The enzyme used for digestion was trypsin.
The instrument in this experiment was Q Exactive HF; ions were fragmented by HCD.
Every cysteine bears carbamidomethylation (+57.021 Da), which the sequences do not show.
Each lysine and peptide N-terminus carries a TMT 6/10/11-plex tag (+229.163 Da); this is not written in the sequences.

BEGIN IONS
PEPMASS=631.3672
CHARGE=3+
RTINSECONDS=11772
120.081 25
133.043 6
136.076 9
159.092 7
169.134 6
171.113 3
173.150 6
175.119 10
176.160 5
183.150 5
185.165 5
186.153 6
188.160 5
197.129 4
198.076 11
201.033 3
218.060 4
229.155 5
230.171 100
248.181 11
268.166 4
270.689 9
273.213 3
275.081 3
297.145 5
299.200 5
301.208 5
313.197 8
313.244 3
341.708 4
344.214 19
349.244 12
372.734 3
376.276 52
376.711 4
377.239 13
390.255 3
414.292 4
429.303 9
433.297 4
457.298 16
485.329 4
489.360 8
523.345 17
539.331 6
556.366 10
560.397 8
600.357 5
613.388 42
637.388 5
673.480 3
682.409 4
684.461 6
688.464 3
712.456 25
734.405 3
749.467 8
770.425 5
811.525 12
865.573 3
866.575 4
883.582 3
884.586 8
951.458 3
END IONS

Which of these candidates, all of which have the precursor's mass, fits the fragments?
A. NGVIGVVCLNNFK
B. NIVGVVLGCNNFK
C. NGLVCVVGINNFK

Choose B, NIVGVVLGCNNFK.

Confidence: 0.99
Assigned peaks: 120.081 (immonium F), 133.043 (immonium C(cam)), 230.171 (whole tag), 344.214 (b1), 376.276 (y1), 429.303 (a2), 457.298 (b2), 523.345 (y2), 556.366 (b3), 613.388 (b4), 637.388 (y3), 684.461 (a5), 712.456 (b5), 734.405 (y4-NH3), 811.525 (b6), 951.458 (y6-NH3)